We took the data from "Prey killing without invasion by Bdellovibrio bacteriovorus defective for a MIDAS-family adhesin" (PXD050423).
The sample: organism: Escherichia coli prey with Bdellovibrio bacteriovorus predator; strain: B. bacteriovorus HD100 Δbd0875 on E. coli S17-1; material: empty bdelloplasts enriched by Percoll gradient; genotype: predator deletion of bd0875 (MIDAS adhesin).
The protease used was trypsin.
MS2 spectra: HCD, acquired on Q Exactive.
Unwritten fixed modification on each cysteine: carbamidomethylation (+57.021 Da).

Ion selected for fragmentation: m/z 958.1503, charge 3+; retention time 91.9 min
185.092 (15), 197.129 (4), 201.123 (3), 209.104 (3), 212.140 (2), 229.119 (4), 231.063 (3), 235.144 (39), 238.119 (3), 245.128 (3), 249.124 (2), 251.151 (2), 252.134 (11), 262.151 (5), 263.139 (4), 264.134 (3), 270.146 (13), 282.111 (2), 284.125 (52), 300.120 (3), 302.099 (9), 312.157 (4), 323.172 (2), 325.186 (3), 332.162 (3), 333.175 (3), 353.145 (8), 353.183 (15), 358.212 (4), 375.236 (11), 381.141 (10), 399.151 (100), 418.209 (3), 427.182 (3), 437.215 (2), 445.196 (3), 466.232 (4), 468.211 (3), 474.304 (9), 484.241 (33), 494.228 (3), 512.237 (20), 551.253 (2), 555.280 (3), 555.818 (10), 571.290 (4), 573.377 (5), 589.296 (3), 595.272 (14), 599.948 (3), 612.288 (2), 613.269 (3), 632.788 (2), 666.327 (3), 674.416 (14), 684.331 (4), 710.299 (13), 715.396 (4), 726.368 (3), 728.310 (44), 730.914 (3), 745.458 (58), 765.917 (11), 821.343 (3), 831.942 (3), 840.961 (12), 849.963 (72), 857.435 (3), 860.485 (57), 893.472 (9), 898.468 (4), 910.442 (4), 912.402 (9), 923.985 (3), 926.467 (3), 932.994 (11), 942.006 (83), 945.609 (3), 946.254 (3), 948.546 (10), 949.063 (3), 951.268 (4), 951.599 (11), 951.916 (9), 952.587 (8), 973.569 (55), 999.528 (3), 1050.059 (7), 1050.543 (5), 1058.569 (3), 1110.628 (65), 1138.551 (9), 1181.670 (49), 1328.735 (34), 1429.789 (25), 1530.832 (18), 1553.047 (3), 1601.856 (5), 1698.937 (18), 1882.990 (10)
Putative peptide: YVPADDLTDPSPATTFAHLDATVVLSR
Reliability: 99%
Formula: C128H198N32O43
Bond coverage: 19 of 26
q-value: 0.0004
Observed mass: 2871.429 Da
Cleavage: one end was not made by the enzyme
Explained peaks:
m/z 262.151: y2
m/z 375.236: y3
m/z 474.304: y4
m/z 573.377: y5
m/z 674.416: y6
m/z 745.458: y7
m/z 860.485: y8
m/z 973.569: y9
m/z 1110.628: y10
m/z 555.818: y10++
m/z 1181.670: y11
m/z 1328.735: y12
m/z 1429.789: y13
m/z 715.396: y13++
m/z 1530.832: y14
m/z 765.917: y14++
m/z 1601.856: y15
m/z 1698.937: y16
m/z 849.963: y16++
m/z 893.472: y17++
m/z 1882.990: y18
m/z 942.006: y18++
m/z 999.528: y19++
m/z 263.139: b2
m/z 358.212: y3-NH3
m/z 840.961: y16-H2O++
m/z 932.994: y18-H2O++
m/z 245.128: b2-H2O
m/z 235.144: a2
m/z 185.092: int PS
m/z 197.129: int VP
m/z 201.123: int TV
m/z 209.104: int AH
m/z 229.119: int DL
m/z 231.063: int DD
m/z 249.124: int TF
m/z 251.151: int HL
m/z 252.134: int PAT-H2O
m/z 270.146: int PAT
m/z 282.111: int DPS-H2O
m/z 284.125: int PAD
m/z 300.120: int DPS
m/z 302.099: int ADD
m/z 353.183: int PSPA
m/z 399.151: int PADD
m/z 437.215: int AHLD
m/z 445.196: int DDLT
m/z 512.237: int PADDL
m/z 555.280: int PSPATT
m/z 589.296: int PATTFA